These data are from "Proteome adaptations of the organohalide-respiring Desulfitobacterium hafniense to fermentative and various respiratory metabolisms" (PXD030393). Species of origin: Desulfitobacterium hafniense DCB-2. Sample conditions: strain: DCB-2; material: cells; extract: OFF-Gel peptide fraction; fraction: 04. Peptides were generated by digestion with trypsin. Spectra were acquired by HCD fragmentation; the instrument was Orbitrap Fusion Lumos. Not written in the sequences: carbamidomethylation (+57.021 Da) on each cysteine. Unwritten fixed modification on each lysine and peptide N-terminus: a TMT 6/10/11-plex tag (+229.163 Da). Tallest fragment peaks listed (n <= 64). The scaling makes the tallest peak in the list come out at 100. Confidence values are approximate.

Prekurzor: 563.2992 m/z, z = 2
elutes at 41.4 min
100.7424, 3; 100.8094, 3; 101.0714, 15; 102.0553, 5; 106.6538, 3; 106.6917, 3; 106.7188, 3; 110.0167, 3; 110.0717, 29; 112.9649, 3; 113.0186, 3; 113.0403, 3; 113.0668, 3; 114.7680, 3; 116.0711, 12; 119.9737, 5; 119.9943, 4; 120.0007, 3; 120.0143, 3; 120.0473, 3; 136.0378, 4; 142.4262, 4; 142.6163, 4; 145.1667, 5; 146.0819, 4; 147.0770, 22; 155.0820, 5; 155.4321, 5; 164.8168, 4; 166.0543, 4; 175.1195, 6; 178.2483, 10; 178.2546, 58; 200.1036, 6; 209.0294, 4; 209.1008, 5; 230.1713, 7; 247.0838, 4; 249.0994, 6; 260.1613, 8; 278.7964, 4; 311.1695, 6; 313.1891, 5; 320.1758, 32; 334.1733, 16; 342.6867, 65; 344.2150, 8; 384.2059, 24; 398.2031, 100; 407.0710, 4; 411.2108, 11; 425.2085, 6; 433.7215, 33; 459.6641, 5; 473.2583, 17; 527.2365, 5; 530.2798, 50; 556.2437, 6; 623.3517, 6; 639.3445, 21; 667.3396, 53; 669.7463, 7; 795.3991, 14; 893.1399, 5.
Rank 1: NEGHQAIQ - 99%
Mods: only the fixed ones | Chemical formula: C44[13C]4H77N14[15N]O16 | Calculated mass: 1124.5777 Da | Precursor mass error: +5.4 ppm | Share of listed intensity explained: 53% | Bond coverage: 7 of 7 | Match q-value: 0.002 | Protein match: Rubrerythrin (Dhaf_0382, B8G1S6) | Organism: Desulfitobacterium hafniense | Precursor neutral mass: 1124.584 Da | Termini: one end was not made by the enzyme
Labelled peaks:
ion	m/z
b5^2	398.2031
b4	667.3396
b3	530.2798
b6^2	433.7215
Imm-H	110.0717
y1	147.0770
a4	639.3445
b2	473.2583
b4^2	334.1733
Imm-Q	101.0714
b5	795.3991
b1	344.2150
y2	260.1613
cleaved tag	230.1713
int(QA)	200.1036
b6-NH3^2	425.2085
y3-H2O	313.1891
Imm-E	102.0553